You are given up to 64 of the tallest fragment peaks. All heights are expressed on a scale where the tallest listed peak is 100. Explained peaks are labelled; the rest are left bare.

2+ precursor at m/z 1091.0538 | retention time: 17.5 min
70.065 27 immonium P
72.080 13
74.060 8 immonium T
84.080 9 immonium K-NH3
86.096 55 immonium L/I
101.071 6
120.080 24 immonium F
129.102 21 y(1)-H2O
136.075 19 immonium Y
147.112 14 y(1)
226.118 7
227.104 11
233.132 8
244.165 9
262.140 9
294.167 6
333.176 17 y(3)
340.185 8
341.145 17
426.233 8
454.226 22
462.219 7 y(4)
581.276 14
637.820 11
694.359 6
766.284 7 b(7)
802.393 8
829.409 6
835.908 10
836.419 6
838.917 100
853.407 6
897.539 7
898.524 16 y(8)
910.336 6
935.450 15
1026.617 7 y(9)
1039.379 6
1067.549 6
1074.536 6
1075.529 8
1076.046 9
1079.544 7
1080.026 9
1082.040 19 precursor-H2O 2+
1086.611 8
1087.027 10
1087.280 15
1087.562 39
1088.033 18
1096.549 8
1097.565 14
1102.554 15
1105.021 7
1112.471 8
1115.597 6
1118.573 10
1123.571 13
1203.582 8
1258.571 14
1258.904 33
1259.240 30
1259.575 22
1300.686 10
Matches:
- YAADETDEFLKPIILQ(deam)GEK, 0.80
- other, 0.20
Neutral mass: 2180.093 Da

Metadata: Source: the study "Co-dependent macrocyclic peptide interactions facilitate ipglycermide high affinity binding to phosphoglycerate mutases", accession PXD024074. The proteins had been digested by trypsin. Source instrument: 6550 iFunnel Q-TOF LC/MS.